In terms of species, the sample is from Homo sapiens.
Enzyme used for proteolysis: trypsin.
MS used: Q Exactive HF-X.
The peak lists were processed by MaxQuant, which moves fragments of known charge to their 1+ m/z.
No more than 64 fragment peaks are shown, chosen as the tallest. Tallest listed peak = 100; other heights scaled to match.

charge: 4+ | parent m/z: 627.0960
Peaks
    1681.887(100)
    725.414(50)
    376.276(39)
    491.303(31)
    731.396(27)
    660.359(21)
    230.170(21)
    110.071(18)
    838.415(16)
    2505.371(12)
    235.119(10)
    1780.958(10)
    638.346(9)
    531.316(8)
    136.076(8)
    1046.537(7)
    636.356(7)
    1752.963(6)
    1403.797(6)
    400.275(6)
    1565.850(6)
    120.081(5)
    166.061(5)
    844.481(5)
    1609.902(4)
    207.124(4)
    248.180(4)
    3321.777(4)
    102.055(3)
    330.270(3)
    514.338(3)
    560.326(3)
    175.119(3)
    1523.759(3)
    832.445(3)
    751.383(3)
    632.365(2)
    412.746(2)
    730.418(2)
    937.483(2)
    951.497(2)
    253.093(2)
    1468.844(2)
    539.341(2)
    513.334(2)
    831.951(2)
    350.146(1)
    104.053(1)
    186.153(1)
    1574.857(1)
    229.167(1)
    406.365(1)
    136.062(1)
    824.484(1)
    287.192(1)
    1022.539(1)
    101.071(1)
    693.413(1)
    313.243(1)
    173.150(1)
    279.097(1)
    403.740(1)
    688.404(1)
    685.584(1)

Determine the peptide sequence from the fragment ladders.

The 4+ precursor ion, m/z 627.0960, has neutral mass 2504.355 Da.

In the y series, reading runs from the C-terminus and begins at water plus a proton (19.018):
y1 376.276: +357.258 = K(+229.16)
y2 491.303: +115.027 = D
y4 725.414: +234.111 = a gap, perhaps A + Y, or F + S, or H + P
y5 824.484: +99.070 = V
y? 1574.857: +750.373 = residues left unassigned
Delta mass, final y ion to intact peptide (MH+): 930.51 = residues left unassigned

From a start of one proton (1.007), the b ions read from the N-terminal end:
b1 287.192: +286.185 = G with the terminal +229.16
b2 400.275: +113.083 = L/I
b3 531.316: +131.041 = M
b4 660.359: +129.043 = E
b5 731.396: +71.037 = A
b6 844.481: +113.085 = L/I
b8 1046.537: +202.056 = a gap, perhaps D + S
b9 1403.797: +357.260 = K(+229.16)
b11 1681.887: +278.090 = a gap, perhaps D + Y, or F + M, or M + M(+15.99)
b12 1780.958: +99.071 = V

The complement of y 1574.857 lies 87.03 from b 844.481: S
The complement of y 1574.857 lies 115.02 from b 1046.537: D

Result: [+229.1629]-GLMEALSDK[+229.1629][gap 278.090]V[gap 234.111]DK[+229.1629], incomplete where a mass is shown. Each L may be isoleucine.

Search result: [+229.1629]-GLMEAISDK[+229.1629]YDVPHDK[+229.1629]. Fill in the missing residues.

YD accounts for the 278.090 gap (calc. 278.090).
PH accounts for the 234.111 gap (calc. 234.112).
Its calculated mass is 2504.355 Da, and the precursor gives 2504.355.

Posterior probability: 0.99
Peak assignments:
376.276 y1
491.303 y2
725.414 y4
824.484 y5
412.746 y5^2
730.418 y8^2
1574.857 y9
287.192 b1
400.275 b2
531.316 b3
660.359 b4
731.396 b5
844.481 b6
1046.537 b8
1403.797 b9
1681.887 b11
1780.958 b12
403.740 y5-H2O^2
832.445 b11-H2O^2
632.365 a4
1752.963 a12
2505.371 precursor
207.124 int. PH-CO
235.119 int. PH
253.093 int. HD
279.097 int. YD
350.146 int. PHD
560.326 int. SDK[+229.1629]
636.356 int. DK[+229.1629]Y
751.383 int. DK[+229.1629]YD
102.055 imm. E
104.053 imm. M
110.071 imm. H
136.076 imm. Y
230.170 intact tag